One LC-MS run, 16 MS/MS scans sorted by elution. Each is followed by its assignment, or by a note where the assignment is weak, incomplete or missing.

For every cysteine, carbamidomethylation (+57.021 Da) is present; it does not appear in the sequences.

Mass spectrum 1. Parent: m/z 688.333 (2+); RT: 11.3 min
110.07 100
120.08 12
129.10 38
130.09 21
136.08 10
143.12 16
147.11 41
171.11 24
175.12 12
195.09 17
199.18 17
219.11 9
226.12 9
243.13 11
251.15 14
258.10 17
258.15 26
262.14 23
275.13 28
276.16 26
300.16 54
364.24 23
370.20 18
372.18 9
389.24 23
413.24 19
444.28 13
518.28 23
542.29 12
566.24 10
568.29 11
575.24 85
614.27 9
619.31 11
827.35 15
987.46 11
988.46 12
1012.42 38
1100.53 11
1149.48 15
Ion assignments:
mz,ion
147.11,y1 +K
262.14,y2 +D
827.35,y7
1012.42,y9 +GQ
1149.48,y10 +H
575.24,y10++
364.24,b3 +IIH
129.10,y1-H2O
130.09,y1-NH3
566.24,y10-H2O++
199.18,a2
195.09,int(HG)
251.15,int(IH)
110.07,imm. H
136.08,imm. Y
Candidate sequences:
1) IIHGQGYSEEDK	0.75

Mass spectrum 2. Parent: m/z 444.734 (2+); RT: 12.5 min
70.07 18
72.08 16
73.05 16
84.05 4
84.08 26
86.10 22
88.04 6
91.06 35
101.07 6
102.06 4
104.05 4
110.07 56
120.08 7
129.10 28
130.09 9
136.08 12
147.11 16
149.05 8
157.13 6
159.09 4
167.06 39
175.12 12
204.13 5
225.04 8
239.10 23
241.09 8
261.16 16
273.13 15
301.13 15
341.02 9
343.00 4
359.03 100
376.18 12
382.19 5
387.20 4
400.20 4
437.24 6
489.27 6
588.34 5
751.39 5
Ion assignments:
mz,ion
147.11,y1 +K
588.34,y5
751.39,y6 +Y
301.13,b2 +HY
129.10,y1-H2O
130.09,y1-NH3
273.13,a2
70.07,imm. P
84.05,imm. E-H2O
84.08,imm. K-NH3
102.06,imm. E
110.07,imm. H
136.08,imm. Y
Candidate sequences:
1) HYPKESK	0.50

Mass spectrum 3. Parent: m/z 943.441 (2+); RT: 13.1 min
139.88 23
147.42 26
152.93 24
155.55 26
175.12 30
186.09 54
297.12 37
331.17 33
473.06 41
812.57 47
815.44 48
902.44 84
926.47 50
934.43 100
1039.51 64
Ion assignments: -
Candidate sequences: unknown

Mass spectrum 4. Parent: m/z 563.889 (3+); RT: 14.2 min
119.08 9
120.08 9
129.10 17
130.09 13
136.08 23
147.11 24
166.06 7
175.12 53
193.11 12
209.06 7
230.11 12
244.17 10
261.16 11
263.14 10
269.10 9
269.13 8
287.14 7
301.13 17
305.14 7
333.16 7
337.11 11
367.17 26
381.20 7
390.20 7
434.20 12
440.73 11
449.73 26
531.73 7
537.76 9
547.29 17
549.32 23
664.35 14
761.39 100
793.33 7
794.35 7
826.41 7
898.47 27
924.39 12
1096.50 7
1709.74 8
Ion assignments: -
Candidate sequences: not identified

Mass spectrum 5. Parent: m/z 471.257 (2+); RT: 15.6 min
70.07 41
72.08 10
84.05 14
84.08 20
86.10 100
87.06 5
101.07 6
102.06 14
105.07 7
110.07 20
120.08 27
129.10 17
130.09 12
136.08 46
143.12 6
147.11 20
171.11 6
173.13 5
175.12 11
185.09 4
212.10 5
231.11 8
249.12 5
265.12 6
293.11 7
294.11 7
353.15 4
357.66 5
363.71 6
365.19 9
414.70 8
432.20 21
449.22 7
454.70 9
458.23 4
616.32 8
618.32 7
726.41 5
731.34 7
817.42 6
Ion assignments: -
Candidate sequences: none found

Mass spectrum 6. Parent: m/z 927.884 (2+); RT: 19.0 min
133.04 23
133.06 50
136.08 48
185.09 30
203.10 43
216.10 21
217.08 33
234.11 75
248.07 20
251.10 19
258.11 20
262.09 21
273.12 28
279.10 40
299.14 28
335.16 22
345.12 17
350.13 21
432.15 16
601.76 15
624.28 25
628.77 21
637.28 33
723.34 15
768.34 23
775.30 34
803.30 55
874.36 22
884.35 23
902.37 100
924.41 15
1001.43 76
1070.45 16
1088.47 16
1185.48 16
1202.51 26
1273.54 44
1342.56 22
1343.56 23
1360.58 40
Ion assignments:
mz,ion
335.16,y2 +CR
1360.58,b10
1342.56,b10-H2O
1343.56,b10-NH3
133.04,imm. C(cam)
Candidate sequences:
1) MGKWCRHCFPCCR	0.45

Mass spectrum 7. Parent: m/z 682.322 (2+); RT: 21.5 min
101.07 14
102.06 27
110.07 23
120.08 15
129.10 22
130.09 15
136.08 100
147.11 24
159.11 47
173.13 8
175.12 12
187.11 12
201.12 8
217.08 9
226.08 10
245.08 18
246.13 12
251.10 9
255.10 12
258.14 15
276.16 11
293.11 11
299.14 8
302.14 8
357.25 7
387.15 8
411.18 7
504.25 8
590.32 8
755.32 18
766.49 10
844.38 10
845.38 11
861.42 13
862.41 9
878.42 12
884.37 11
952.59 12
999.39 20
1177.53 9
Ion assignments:
mz,ion
147.11,y1 +K
590.32,y6
878.42,y9 +NSS
387.15,b3 +(+42.01)-TEN
129.10,y1-H2O
130.09,y1-NH3
255.10,b2-H2O
102.06,imm. E
Candidate sequences:
1) (+42.01)-TENVNSSGDSAIK	0.85

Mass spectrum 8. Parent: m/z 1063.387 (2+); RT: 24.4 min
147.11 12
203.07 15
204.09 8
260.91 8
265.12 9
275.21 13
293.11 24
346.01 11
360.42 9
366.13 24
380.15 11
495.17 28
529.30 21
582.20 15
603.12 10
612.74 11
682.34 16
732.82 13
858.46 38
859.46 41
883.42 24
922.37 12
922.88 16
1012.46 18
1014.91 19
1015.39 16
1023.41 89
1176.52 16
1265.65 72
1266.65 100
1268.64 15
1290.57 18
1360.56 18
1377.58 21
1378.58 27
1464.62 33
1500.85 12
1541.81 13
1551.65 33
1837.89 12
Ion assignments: -
Candidate sequences: none found

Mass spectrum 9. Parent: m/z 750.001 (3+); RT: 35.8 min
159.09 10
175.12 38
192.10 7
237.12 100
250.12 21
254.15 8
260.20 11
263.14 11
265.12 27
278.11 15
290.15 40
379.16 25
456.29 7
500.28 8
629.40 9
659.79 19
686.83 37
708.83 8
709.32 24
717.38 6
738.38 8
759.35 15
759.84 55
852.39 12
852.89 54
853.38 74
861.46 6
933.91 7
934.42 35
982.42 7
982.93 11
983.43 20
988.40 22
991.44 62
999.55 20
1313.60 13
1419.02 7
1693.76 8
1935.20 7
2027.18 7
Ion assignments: -
Candidate sequences: no confident match

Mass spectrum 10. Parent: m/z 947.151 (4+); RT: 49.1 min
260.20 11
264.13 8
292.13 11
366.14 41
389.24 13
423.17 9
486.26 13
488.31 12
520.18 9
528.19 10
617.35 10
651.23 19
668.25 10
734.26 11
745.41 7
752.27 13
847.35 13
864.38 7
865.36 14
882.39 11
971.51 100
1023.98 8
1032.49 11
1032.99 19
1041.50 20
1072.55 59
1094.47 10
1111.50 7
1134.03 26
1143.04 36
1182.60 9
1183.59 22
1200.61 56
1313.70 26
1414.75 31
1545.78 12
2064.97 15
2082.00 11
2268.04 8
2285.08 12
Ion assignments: -
Candidate sequences: no confident match

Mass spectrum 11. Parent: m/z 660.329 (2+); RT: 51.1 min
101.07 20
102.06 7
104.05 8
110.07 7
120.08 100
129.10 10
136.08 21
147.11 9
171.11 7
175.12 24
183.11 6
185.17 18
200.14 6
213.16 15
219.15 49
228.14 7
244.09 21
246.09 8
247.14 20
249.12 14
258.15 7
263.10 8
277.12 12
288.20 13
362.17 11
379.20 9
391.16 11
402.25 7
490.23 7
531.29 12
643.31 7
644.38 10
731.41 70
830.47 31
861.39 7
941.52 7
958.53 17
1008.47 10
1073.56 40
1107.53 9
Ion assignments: -
Candidate sequences: none found
A peptide near this m/z would explain some peaks: VFDQVSLENLR [z=2] - y1 175.12, b2 247.14, y2 288.20, b3 362.17, y3 402.25, b4 490.23, y4 531.29, y6 731.41, y7 830.47, y8 958.53, y9 1073.56

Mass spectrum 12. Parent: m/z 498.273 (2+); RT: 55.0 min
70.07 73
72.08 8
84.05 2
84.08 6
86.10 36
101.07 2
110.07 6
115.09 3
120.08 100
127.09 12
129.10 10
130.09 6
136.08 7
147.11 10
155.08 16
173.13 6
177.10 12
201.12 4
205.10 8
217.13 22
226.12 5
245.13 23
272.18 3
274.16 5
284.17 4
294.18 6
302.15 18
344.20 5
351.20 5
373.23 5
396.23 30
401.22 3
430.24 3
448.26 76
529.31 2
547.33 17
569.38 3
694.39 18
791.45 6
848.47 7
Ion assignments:
mz,ion
147.11,y1 +K
294.18,y2 +F
351.20,y3 +G
448.26,y4 +P
547.33,y5 +V
694.39,y6 +F
791.45,y7 +P
396.23,y7++
848.47,y8 +G
205.10,b2 +FG
302.15,b3 +P
129.10,y1-H2O
130.09,y1-NH3
430.24,y4-H2O
177.10,a2
274.16,a3
127.09,int(GP-CO)
155.08,int(GP)
217.13,int(PF-CO)
245.13,int(PF)
344.20,int(PFV)
401.22,int(GPFV)
70.07,imm. P
72.08,imm. V
84.08,imm. K-NH3
120.08,imm. F
Candidate sequences:
1) FGPFVPGFK	0.99

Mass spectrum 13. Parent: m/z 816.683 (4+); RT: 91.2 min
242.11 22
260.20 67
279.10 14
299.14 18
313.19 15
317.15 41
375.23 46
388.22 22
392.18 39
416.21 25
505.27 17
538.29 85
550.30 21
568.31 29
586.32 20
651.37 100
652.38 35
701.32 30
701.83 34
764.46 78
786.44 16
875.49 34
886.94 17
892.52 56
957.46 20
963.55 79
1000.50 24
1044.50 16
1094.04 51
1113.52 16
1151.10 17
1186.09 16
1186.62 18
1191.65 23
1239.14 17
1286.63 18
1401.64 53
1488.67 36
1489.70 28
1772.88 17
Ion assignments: -
Candidate sequences: unassigned

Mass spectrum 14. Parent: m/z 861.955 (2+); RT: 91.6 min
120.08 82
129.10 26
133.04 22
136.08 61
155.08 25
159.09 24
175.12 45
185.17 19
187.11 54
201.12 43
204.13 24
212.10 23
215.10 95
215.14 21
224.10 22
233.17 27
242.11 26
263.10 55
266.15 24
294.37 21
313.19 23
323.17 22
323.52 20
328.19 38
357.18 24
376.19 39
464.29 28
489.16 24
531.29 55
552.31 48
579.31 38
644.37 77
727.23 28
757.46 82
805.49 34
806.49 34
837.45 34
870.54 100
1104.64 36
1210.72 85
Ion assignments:
mz,ion
204.13,y2 +GK
464.29,y4 +FI
579.31,y5 +D
805.49,y7 +LI
1104.64,y10 +AEV
263.10,b2 +FD
376.19,b3 +L
129.10,y1-H2O
187.11,y2-NH3
120.08,imm. F
806.49,y7 iso1
Candidate sequences:
1) FDLENAEVLIDFIGK	0.95

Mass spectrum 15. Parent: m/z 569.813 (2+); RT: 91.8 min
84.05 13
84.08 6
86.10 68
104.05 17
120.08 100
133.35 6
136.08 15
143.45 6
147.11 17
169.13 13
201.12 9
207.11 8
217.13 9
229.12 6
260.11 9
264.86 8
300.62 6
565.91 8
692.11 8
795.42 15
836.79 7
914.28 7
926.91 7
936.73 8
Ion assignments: -
Candidate sequences: unidentified

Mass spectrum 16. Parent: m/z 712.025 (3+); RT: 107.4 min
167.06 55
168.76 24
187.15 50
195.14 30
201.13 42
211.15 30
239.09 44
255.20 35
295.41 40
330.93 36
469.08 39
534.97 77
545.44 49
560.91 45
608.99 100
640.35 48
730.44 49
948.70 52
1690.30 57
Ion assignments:
mz,ion
730.44,y7
201.13,b2 +VT
Candidate sequences:
1) VTFALPDDAETEDTGVLNVK	0.40

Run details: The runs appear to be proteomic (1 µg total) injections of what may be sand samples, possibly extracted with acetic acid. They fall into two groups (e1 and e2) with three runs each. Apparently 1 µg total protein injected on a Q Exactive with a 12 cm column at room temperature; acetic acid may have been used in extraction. Protein cleavage by trypsin. Fragmentation method: HCD.